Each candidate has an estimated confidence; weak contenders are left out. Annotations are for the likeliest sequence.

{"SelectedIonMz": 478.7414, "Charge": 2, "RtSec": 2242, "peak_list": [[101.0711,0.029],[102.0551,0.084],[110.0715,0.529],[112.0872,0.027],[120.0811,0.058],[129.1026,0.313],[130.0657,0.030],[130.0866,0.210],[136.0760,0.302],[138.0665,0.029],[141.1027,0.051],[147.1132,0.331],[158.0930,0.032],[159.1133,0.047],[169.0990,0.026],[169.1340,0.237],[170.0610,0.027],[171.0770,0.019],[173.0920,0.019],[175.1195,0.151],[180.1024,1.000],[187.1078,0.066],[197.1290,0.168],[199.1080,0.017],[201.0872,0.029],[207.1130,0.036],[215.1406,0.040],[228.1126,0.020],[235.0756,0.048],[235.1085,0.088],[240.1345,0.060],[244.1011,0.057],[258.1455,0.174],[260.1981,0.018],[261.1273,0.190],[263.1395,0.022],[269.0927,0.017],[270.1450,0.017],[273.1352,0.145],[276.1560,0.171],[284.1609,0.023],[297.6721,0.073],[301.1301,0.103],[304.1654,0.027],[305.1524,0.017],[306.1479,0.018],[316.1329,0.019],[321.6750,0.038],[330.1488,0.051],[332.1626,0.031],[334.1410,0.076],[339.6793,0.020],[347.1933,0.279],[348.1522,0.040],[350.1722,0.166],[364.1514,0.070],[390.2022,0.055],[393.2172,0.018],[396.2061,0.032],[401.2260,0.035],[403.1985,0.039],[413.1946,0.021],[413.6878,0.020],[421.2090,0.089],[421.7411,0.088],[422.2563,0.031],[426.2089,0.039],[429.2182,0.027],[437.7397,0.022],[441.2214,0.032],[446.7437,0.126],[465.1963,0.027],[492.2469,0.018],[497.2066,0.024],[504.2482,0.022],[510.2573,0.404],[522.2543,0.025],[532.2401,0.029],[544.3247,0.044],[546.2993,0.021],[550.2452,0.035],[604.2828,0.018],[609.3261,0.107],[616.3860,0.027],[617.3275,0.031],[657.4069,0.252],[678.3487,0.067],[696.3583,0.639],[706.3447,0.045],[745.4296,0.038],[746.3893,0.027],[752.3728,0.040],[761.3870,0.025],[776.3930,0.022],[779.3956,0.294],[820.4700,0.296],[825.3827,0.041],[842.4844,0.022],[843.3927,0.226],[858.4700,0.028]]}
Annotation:
102.0551	imm(E)
129.1026	y1-H2O
130.0866	y1-NH3
136.0760	imm(Y)
147.1132	y1
197.1290	b2-CH4SO
258.1455	y2-H2O
261.1273	b2
276.1560	y2
284.1609	b3-CH4SO
316.1329	M[Oxidation]SV-H2O internal
330.1488	b3-H2O
332.1626	SVY-H2O internal
334.1410	M[Oxidation]SV internal
339.6793	y6-H2O^2+
347.1933	y3
350.1722	SVY internal
364.1514	YAE internal
413.1946	y7-H2O^2+
413.6878	y7-NH3^2+
421.2090	SVYA internal
429.2182	b4-H2O
446.7437	precursor-CH4SO^2+
492.2469	y4-H2O
497.2066	M[Oxidation]SVY internal
510.2573	y4
609.3261	y5
617.3275	b6-CH4SO
678.3487	y6-H2O
696.3583	y6
779.3956	y7-CH4SO
825.3827	y7-H2O
843.3927	y7
Assignment: LM[Oxidation]SVYAEK (0.99)
Mods: oxidation on M2
Calculated monoisotopic mass: 955.4685 Da
Explained intensity: 50%
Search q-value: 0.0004
Stretches of unproven order: none

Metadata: The material is from Bombyx mori. Sample details: material: whole animal; time: pupa, day 3 post-pupation; stage: pupa. Protease: trypsin. MS2 spectra: HCD, acquired on Orbitrap Exploris 480.